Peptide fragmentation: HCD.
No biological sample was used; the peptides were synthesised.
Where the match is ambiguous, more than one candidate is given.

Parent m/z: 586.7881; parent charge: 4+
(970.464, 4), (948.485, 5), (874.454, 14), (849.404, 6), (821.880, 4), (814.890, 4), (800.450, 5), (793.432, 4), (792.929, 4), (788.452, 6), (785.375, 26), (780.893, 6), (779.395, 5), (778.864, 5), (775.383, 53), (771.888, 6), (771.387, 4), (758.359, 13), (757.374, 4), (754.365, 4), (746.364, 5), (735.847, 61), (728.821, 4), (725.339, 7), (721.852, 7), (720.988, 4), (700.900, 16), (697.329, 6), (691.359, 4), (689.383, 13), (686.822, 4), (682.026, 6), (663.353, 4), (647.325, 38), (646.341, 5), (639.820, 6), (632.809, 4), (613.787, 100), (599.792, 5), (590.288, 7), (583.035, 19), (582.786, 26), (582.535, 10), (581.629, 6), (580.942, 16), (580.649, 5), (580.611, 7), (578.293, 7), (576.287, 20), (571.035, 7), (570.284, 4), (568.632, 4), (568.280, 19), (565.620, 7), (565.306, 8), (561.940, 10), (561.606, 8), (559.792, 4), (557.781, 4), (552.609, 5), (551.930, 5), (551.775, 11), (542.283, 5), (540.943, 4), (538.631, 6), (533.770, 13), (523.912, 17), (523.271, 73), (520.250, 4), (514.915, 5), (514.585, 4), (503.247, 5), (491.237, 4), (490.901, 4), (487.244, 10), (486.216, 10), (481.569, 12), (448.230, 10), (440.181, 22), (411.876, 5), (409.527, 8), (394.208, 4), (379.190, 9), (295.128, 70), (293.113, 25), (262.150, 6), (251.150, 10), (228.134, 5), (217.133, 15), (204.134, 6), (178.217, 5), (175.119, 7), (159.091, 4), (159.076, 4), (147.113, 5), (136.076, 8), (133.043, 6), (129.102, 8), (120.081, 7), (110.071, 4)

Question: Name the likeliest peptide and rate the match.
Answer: LHHRPPC[Carbamidomethyl]PAC[Carbamidomethyl]PFVQAQWSR - 99%

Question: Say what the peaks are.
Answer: 110.07 = imm H; 120.08 = imm F; 133.04 = imm C(cam); 159.09 = imm W; 175.12 = y1; 251.15 = b2; 262.15 = y2; 379.19 = y6-H2O++; 409.53 = b10+++; 448.23 = y3; 490.90 = b12+++; 491.24 = b12+++ 13C; 533.77 = b9++; 559.79 = y9++; 576.29 = y4; 582.54 = parent-NH3++++; 582.79 = parent-NH3++++ 13C; 583.04 = parent-NH3++++ 13C2; 590.29 = b15+++; 613.79 = b10++; 647.33 = y5; 735.85 = b12++; 757.37 = y6-H2O; 758.36 = y6-NH3; 775.38 = y6; 785.38 = b13++; 849.40 = b14++; 874.45 = y7; 970.46 = y16-NH3++

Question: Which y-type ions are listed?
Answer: y1, y2, y3, y4, y5, y6, y7 and y9.

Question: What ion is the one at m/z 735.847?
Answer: The signal at m/z 735.847 is annotated b12++: the first 12 residues (LHHRPPCPACPF), charge 2+.

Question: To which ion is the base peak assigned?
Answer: The peak at m/z 613.787 is b10++: the first 10 residues (LHHRPPCPAC), charge 2+.

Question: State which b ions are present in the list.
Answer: b2, b9, b10, b12, b13, b14 and b15.